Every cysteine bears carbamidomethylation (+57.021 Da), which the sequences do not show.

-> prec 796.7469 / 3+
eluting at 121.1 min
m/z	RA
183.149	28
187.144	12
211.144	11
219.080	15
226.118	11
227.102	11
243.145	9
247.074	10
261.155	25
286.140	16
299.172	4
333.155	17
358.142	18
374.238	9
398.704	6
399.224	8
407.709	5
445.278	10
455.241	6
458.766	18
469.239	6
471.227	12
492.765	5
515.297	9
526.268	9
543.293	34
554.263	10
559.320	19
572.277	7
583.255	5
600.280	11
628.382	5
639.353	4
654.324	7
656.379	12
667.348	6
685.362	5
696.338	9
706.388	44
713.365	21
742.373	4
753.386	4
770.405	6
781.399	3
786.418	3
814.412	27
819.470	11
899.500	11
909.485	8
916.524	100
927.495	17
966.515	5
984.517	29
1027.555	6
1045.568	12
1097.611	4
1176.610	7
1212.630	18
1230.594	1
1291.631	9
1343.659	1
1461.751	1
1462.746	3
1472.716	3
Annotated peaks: {"183.149": "int PI-CO", "211.144": "int PI", "219.080": "int DM-CO", "226.118": "b2-NH3", "227.102": "int PE", "243.145": "b2", "247.074": "int DM", "261.155": "y2", "286.140": "int GID", "299.172": "int NAI", "333.155": "int FNA", "358.142": "int PEM", "374.238": "y3", "398.704": "b7-H2O²⁺", "399.224": "int IGID", "407.709": "b7²⁺", "445.278": "y4", "455.241": "b8-H2O²⁺", "458.766": "y8²⁺", "469.239": "b4", "471.227": "int PEMI", "492.765": "b9²⁺", "543.293": "int PIFNA", "559.320": "y5", "572.277": "int PEMIT", "583.255": "b5-NH3", "600.280": "b5", "656.379": "int PIFNAI", "685.362": "int PEMITI", "696.338": "b6-NH3", "706.388": "y6", "713.365": "b6", "786.418": "a7", "814.412": "b7", "819.470": "y7", "899.500": "y8-NH3", "909.485": "b8-H2O", "916.524": "y8", "927.495": "b8", "966.515": "b9-H2O", "984.517": "b9", "1027.555": "y9-H2O", "1045.568": "y9", "1097.611": "b10", "1176.610": "y10", "1212.630": "b11", "1291.631": "y11", "1343.659": "b12", "1461.751": "y13", "1472.716": "b13"}
Assignment: KNPEMITIGIDMEPIFNAINK
Reliability: 0.99
Calculated mass: 2387.2229 Da | Taxon: Salmo salar | Observed mass: 2387.219 Da

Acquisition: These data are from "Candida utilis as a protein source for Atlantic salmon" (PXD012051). Sample organism: Salmo salar. Experimental condition: material: blood plasma. Proteolysis: trypsin. Spectra from Q Exactive.